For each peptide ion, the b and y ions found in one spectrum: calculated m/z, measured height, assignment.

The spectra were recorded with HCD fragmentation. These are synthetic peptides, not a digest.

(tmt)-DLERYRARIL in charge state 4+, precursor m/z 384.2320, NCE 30
132.102 4 y1+
245.186 1 y2+
314.716 1 y5++
316.535 11 y7+++
345.197 77 b1+
354.868 5 b6+++
359.549 53 y8+++
372.216 4 b4++
396.248 9 y6++
397.244 100 y9+++
401.287 1 y3+
430.581 7 b8+++
458.281 10 b2+
468.275 4 b9+++
472.324 4 y4+
538.820 1 y8++
587.324 5 b3+

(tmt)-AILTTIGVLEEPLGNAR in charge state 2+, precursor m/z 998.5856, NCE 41
175.119 22 y1+
246.156 6 y2+
301.207 100 b1+
360.199 3 y3+
414.291 70 b2+
417.220 8 y4+
527.375 37 b3+
530.305 2 y5+
627.357 64 y6+
729.471 20 b5+
756.400 20 y7+
842.555 7 b6+
885.442 5 y8+
899.576 23 b7+
1097.595 4 y10+
1111.729 2 b9+
1154.616 18 y11+
1240.771 2 b10+
1267.700 8 y12+
1368.748 9 y13+
1469.796 10 y14+
1582.880 7 y15+
1695.964 3 y16+

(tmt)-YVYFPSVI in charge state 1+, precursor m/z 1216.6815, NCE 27
393.234 13 b1+
415.255 7 y4+
492.302 28 b2+
562.324 4 y5+
655.365 49 b3+
802.434 100 b4+
899.486 2 b5+
986.518 9 b6+
1085.587 16 b7+

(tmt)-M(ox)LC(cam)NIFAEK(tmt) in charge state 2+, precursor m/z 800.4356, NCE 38
376.276 100 y1+
377.206 33 b1+
490.290 9 b2+
505.318 43 y2+
576.355 58 y3+
650.320 4 b3+
723.424 75 y4+
764.363 10 b4+
836.508 20 y5+
877.447 6 b5+
950.551 17 y6+
1024.516 2 b6+
1095.553 2 b7+
1110.582 17 y7+
1223.666 14 y8+

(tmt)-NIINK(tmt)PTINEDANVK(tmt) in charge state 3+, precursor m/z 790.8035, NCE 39
344.213 100 b1+
376.276 93 y1+
457.297 87 b2+
475.344 38 y2+
521.345 73 b5++
569.871 7 b6++
570.381 52 b3+
589.387 31 y3+
620.395 53 b7++
660.424 82 y4+
676.937 21 b8++
684.424 36 b4+
733.958 19 b9++
775.451 32 y5+
798.480 15 b10++
843.993 12 y11++
855.993 61 b11++
891.512 15 b12++
901.015 13 y12++
904.494 14 y6+
948.533 29 b13++
957.557 15 y13++
998.067 6 b14++
1014.099 7 y14++
1018.537 37 y7+
1041.682 16 b5+
1131.621 9 y8+
1232.668 6 y9+
1329.721 50 y10+